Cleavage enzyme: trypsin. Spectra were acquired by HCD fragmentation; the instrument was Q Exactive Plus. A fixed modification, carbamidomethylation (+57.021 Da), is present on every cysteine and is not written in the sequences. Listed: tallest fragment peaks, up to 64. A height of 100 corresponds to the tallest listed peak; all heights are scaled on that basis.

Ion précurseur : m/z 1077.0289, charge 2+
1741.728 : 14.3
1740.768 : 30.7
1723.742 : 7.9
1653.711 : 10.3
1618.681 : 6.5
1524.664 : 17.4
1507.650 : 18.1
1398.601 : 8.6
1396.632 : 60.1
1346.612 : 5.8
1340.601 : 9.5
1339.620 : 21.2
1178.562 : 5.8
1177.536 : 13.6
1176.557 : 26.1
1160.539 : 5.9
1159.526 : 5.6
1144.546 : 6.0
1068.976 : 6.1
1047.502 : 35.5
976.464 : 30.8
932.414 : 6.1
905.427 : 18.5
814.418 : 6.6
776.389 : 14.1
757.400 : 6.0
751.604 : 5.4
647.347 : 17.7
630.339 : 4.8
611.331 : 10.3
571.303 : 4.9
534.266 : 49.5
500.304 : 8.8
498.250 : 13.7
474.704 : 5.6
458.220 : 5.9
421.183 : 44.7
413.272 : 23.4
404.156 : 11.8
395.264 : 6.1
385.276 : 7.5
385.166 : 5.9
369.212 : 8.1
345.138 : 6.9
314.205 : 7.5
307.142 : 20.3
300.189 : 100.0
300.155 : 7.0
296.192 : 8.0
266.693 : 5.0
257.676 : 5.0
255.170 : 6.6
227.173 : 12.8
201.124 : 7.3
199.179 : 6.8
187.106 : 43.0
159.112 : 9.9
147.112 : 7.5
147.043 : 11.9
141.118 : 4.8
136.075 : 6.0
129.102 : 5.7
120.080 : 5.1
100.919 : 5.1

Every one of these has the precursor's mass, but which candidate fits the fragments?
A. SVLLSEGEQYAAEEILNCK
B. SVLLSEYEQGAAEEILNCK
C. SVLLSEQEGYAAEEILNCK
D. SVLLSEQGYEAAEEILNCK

D fits best. Per candidate, the matched b and y ions number 15 for A, 15 for B, 17 for C and 20 for D.

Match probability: 99%
Peak assignments: 129.102 -> y1-H2O, 136.075 -> immonium Y, 147.112 -> y1, 159.112 -> a2, 187.106 -> b2, 199.179 -> internal LL-CO, 201.124 -> internal LS, 227.173 -> internal LL, 296.192 -> internal LLS-H2O, 300.189 -> b3, 307.142 -> y2, 314.205 -> internal LLS, 345.138 -> internal SEQ, 385.276 -> a4, 395.264 -> b4-H2O, 404.156 -> y3-NH3, 413.272 -> b4, 421.183 -> y3, 458.220 -> internal LSEQ, 500.304 -> b5, 534.266 -> y4, 611.331 -> b6-H2O, 647.347 -> y5, 757.400 -> b7, 776.389 -> y6, 814.418 -> b8, 905.427 -> y7, 976.464 -> y8, 1047.502 -> y9, 1159.526 -> y10-NH3, 1160.539 -> b11-NH3, 1176.557 -> y10, 1339.620 -> y11, 1396.632 -> y12, 1507.650 -> y13-NH3, 1524.664 -> y13, 1653.711 -> y14, 1723.742 -> y15-NH3, 1740.768 -> y15